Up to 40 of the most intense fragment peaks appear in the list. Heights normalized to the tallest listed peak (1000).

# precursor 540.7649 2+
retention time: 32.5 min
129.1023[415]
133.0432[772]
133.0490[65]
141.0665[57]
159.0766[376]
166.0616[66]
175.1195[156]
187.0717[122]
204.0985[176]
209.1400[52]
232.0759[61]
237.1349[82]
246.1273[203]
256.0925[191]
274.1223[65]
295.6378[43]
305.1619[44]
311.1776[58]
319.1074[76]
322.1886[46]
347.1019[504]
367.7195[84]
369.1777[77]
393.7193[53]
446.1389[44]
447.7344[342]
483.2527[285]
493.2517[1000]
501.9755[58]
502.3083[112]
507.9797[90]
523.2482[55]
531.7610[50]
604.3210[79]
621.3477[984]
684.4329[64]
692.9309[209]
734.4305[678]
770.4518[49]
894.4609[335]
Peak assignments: 175.1195 -> y1+ +R, 322.1886 -> y2+ +F, 493.2517 -> y4+ +GN, 621.3477 -> y5+ +K, 311.1776 -> y5++, 734.4305 -> y6+ +L, 367.7195 -> y6++, 894.4609 -> y7+ +C[+57.0215], 447.7344 -> y7++, 483.2527 -> y8++ +A, 187.0717 -> b2+ +DA, 347.1019 -> b3+ +C[+57.0215], 305.1619 -> y2-NH3+, 604.3210 -> y5-NH3+, 159.0766 -> a2+, 319.1074 -> a3+, 531.7610 -> prec-H2O++, 232.0759 -> int AC[+57.0215], 246.1273 -> int C[+57.0215]L-CO, 274.1223 -> int C[+57.0215]L, 133.0432 -> immonium C(cam)
Candidate sequences:
1. DAC[+57.0215]LKGNFR (confidence 0.99)
PTMs: carbamidomethylation on C3
Chemical formula: C45H73N15O14S
Calculated monoisotopic mass: 1079.5182 Da
Precursor mass error: -2.7 ppm
Matched intensity: 76%
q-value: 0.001
Precursor neutral mass: 1079.515 Da
Termini: one end was not made by the enzyme
Order not fixed by the main ion series: G6-N7

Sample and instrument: The peptides result from digestion with Asp-N. The instrument in this experiment was Orbitrap Exploris 480; ions were fragmented by HCD.